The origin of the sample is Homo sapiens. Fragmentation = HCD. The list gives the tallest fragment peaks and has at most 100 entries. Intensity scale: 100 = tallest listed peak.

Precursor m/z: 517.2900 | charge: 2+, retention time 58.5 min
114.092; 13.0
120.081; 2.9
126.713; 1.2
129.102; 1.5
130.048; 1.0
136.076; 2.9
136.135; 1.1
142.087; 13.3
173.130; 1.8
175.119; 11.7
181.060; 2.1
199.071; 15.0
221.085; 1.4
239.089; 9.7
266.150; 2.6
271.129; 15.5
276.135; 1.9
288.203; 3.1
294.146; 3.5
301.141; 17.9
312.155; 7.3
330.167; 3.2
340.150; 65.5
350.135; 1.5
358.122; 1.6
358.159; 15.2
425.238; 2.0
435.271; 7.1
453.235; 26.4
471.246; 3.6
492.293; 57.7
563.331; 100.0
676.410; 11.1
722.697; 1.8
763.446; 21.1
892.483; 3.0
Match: (ac)-VESIAGFLR (0.99)
Modifications: acetylation on the N-terminus | Elemental formula: C47H76N12O14 | Calculated monoisotopic mass: 1032.5604 Da | Intensity explained: 83% | Bonds covered: 8 of 8 | Source protein: Cilia- and flagella-associated protein 36 (CFAP36, Q96G28) | Residues: 13-21 | Measured neutral mass: 1032.565 Da
Peak assignments: y1 +R 175.12, y2 +L 288.20, y3 +F 435.27, y4 +G 492.29, y5 +A 563.33, y6 +I 676.41, y7 +S 763.45, y8 +E 892.48, b1 +(ac)-V 142.09, b2 +E 271.13, b3 +S 358.16, b4 +I 471.25, b3-H2O 340.15, b4-H2O 453.24, a1 114.09, a3 330.17, AGF internal 276.14, imm F 120.08